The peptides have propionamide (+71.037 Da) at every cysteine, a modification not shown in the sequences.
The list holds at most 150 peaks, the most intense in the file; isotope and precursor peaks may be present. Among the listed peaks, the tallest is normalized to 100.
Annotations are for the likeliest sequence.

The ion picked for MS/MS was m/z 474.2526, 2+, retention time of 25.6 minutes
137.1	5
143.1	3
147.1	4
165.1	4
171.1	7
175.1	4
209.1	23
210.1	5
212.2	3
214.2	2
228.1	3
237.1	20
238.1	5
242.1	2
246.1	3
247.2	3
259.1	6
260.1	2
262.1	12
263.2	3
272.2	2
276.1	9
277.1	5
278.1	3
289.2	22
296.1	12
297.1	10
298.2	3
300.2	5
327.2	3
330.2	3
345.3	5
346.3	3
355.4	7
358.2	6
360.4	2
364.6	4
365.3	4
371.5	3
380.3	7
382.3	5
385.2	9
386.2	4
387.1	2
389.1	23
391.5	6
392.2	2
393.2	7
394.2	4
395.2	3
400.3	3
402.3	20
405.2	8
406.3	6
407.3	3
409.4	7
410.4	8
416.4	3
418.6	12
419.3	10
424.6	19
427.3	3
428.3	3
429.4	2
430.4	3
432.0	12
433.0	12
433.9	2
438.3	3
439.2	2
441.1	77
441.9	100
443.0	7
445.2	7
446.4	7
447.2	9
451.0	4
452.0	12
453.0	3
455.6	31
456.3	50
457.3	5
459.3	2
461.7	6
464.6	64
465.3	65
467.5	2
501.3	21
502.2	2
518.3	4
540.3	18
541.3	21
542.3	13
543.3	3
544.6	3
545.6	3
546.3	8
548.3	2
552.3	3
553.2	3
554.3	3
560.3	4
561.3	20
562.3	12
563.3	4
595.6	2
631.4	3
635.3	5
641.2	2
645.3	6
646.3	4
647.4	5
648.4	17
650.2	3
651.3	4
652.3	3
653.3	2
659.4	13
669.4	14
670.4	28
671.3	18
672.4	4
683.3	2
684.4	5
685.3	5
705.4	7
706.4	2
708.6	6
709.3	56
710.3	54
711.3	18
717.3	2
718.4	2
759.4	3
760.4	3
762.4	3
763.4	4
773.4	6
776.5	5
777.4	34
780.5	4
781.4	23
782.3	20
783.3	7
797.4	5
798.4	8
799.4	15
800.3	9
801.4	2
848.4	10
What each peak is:
precursor-H2O²⁺: 465.3
y6: 777.4
y2: 289.2
y4: 501.3
y3: 402.3
y5: 648.4
b6: 659.4
y7: 848.4
a4: 419.3
b4: 447.2
b5: 546.3
b2: 171.1
b7: 773.4
b3: 300.2
y1: 175.1
y6-H2O: 759.4
y4 M+1: 502.2
Suggested sequence: VAEM(ox)VLNR
Confidence in the match: 99%
Not ruled out: -
Mass error: +0.0 ppm
Intensity explained: 17%
Protein: Transcription termination factor Rho (rho, Q180Y6)
Species: Clostridioides difficile
Residues the ladder does not order: none

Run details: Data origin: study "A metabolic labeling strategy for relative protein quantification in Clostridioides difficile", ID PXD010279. The sample was obtained from Clostridioides difficile 630. The sample: strain: 630Δerm; material: cells; extract: cytosolic protein fraction; medium: brain heart infusion (BHI) complex medium; time: late exponential phase; internal standard: 15N-labelled cells grown on 15N-CDCM. Digest: trypsin. Run on LTQ Orbitrap Velos, fragmented with CID. Fragments were measured at unit resolution, so match them within 0.5 m/z.